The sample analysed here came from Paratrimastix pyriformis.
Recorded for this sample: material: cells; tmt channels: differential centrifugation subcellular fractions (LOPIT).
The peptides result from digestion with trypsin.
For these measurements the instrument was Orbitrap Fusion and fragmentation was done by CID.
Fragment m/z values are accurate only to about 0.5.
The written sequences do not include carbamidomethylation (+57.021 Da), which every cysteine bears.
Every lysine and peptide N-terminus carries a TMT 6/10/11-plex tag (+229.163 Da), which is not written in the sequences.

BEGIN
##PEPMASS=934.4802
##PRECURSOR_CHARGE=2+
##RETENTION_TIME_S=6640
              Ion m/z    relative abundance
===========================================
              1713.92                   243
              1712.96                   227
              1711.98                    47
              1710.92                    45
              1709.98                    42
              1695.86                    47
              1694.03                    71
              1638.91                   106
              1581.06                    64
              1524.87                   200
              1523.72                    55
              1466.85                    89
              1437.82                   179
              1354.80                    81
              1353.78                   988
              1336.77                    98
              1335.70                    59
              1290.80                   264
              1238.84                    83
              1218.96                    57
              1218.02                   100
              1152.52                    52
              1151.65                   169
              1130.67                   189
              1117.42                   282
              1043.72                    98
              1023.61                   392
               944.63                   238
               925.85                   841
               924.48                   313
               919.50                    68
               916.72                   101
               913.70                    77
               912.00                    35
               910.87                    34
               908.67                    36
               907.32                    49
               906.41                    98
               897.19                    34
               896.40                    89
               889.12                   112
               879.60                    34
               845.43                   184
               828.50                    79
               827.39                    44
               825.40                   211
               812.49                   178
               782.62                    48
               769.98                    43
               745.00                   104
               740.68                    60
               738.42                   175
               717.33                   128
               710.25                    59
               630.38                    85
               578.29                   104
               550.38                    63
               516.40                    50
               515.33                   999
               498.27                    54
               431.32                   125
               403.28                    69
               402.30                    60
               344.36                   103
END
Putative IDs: {"NSFCSVVQSDLGGIR": 0.99}
Mods: only the fixed ones
Intensity explained: 74%
Bonds covered: 13 of 14
Protein: Decapping nuclease (PAPYR_6546, A0ABQ8UGG1)
Protein's organism: Paratrimastix pyriformis
Observed mass: 1866.946 Da
Order taken from the database: G13-I14
Identified fragments:
515.33  y5
1353.78  b10
925.85  prec-H2O++
1023.61  b7
924.48  b6
1290.80  y12
944.63  y9
825.40  b5
1524.87  y14
1130.67  y11
845.43  y8
1437.82  y13
738.42  b4
1151.65  b8
717.33  y7
431.32  b2
578.29  b3
344.36  b1
1043.72  y10
906.41  b6-H2O
1336.77  b10-NH3
1466.85  b11
630.38  y6
1354.80  b10 13C
828.50  y8-NH3
1694.03  b14
403.28  a2
550.38  a3
402.30  y4
1335.70  b10-H2O
1523.72  b12
1152.52  b8 13C
516.40  y5 13C
907.32  b6-H2O 13C
827.39  y8-H2O